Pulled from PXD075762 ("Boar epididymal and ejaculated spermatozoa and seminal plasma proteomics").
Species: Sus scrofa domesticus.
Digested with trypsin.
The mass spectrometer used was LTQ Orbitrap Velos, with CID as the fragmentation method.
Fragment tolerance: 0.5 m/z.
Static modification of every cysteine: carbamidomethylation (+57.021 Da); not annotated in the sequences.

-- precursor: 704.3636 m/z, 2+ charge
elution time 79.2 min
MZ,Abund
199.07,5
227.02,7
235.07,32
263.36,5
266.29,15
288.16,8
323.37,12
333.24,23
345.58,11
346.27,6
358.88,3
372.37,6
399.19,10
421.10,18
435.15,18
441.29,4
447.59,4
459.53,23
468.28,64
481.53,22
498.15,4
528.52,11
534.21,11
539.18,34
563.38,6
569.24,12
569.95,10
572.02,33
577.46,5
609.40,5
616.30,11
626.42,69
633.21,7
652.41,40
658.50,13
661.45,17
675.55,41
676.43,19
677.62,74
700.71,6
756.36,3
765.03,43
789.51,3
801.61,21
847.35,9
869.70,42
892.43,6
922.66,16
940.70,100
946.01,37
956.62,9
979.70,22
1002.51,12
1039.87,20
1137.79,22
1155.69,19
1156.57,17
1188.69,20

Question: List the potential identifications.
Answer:
1. TPFISPLLASQSM[Oxidation], probability 99%

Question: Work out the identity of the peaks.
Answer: 468.28: y4, 539.18: y5 +A, 652.41: y6 +L, 199.07: b2 +TP, 346.27: b3 +F, 459.53: b4 +I, 756.36: b7 +SPL, 869.70: b8 +L, 940.70: b9 +A, 1155.69: b11 +SQ, 441.29: b4-H2O, 528.52: b5-H2O, 922.66: b9-H2O, 1137.79: b11-H2O, 1156.57: b11 isotope

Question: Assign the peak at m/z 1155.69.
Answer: The peak at m/z 1155.69 belongs to b11, i.e. the first 11 residues (TPFISPLLASQ), charge 1+.

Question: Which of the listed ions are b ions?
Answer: b2, b3, b4, b7, b8, b9 and b11.